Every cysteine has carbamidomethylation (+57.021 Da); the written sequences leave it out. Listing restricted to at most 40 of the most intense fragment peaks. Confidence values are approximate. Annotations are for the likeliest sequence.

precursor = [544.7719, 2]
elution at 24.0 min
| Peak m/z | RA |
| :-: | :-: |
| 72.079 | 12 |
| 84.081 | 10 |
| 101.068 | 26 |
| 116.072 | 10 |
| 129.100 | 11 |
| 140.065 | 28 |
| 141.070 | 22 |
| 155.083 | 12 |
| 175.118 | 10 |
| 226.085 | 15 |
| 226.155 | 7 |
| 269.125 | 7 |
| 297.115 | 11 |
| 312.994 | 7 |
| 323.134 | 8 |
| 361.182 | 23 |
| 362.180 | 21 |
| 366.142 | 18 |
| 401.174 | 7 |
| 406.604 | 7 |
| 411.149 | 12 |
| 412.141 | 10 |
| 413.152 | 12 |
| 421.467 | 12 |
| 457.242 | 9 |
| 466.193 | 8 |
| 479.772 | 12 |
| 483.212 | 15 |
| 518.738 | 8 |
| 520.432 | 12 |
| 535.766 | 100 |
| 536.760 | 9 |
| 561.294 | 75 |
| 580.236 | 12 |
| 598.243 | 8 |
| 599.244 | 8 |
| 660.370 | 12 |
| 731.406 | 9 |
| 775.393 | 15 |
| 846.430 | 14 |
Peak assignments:
ion	m/z
y1 +R	175.118
y3 +GE	361.182
y5 +SI	561.294
y6 +V	660.370
y7 +D	775.393
y8 +A	846.430
y4-17	457.242
b3-17	297.115
b4-17	412.141
b6-17	598.243
p-18^2	535.766
immonium V	72.079
What it could be: {"QNADVSIGER": "almost certain, 99%"}
Molecular formula: C43H73N15O18
Backbone bonds with an ion: 6 of 9
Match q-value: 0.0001
Organism: Haloferax mediterranei
Measured neutral mass: 1087.529 Da

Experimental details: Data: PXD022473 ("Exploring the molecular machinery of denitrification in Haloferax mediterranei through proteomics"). The sample material stems from Haloferax mediterranei ATCC 33500. The sample: strain: R-4 (ATCC 33500); material: membrane fraction (detergent micelles); genotype: wild type; treatment: anaerobic with 50 mM nitrate (denitrifying); time: 6 days anaerobic incubation; medium: 20% salt water with 0.5% yeast extract; extract: Triton X-100 solubilised membrane proteins; method: reversed-phase peptide LC, positive ESI QTOF, Auto MS/MS. Protein digestion was performed with trypsin. Note that fragmentation was by CID.